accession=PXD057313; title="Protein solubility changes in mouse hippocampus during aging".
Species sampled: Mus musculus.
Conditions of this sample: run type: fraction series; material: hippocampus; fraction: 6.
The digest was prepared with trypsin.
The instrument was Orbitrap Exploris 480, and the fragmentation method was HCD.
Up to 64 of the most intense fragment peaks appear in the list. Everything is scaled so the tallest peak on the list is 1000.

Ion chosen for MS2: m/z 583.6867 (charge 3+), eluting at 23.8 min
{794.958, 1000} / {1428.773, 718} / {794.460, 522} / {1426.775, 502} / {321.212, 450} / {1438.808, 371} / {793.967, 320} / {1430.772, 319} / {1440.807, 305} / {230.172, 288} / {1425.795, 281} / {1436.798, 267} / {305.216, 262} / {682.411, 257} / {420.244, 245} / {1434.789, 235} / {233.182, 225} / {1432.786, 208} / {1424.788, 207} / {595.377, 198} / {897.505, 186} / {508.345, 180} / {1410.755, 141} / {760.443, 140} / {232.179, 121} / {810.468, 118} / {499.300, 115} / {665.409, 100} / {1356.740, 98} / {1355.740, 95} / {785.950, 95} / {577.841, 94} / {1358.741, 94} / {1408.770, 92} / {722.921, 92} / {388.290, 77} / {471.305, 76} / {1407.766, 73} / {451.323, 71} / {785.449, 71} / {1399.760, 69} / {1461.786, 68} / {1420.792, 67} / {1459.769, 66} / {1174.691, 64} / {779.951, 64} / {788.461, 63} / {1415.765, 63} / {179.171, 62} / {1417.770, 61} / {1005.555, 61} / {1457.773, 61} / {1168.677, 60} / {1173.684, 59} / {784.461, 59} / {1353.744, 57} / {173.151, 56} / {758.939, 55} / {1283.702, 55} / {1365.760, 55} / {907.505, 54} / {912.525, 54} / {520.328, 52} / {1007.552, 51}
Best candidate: (tmtpro)-DK(tmtpro)SQSSGK(tmtpro) - fairly high
Theoretical neutral mass: 1748.0250 Da | Precursor error: +7.6 ppm | Matched intensity: 16% | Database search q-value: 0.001 | From protein: Eukaryotic translation initiation factor 4E type 2 (Eif4e2, Q8BMB3) | Taxon: Mus musculus | Order not fixed by the main ion series: none
Peak annotations:
{794.958, 1000} "unknown" / {1428.773, 718} "unknown" / {794.460, 522} "unknown" / {1426.775, 502} "unknown" / {321.212, 450} "unknown" / {1438.808, 371} "unknown" / {793.967, 320} "unknown" / {1430.772, 319} "unknown" / {1440.807, 305} "unknown" / {230.172, 288} "unknown" / {1425.795, 281} "unknown" / {1436.798, 267} "unknown" / {305.216, 262} "intact tag" / {682.411, 257} "y4" / {420.244, 245} "b1" / {1434.789, 235} "unknown" / {233.182, 225} "unknown" / {1432.786, 208} "unknown" / {1424.788, 207} "unknown" / {595.377, 198} "y3" / {897.505, 186} "y6" / {508.345, 180} "y2" / {1410.755, 141} "unknown" / {760.443, 140} "unknown" / {232.179, 121} "unknown" / {810.468, 118} "y5" / {499.300, 115} "unknown" / {665.409, 100} "y7 2+" / {1356.740, 98} "unknown" / {1355.740, 95} "unknown" / {785.950, 95} "unknown" / {577.841, 94} "b5 2+" / {1358.741, 94} "unknown" / {1408.770, 92} "unknown" / {722.921, 92} "unknown" / {388.290, 77} "unknown" / {471.305, 76} "unknown" / {1407.766, 73} "unknown" / {451.323, 71} "y1" / {785.449, 71} "unknown" / {1399.760, 69} "unknown" / {1461.786, 68} "unknown" / {1420.792, 67} "unknown" / {1459.769, 66} "unknown" / {1174.691, 64} "unknown" / {779.951, 64} "unknown" / {788.461, 63} "unknown" / {1415.765, 63} "unknown" / {179.171, 62} "unknown" / {1417.770, 61} "unknown" / {1005.555, 61} "unknown" / {1457.773, 61} "unknown" / {1168.677, 60} "unknown" / {1173.684, 59} "unknown" / {784.461, 59} "unknown" / {1353.744, 57} "unknown" / {173.151, 56} "unknown" / {758.939, 55} "unknown" / {1283.702, 55} "unknown" / {1365.760, 55} "unknown" / {907.505, 54} "unknown" / {912.525, 54} "unknown" / {520.328, 52} "unknown" / {1007.552, 51} "unknown"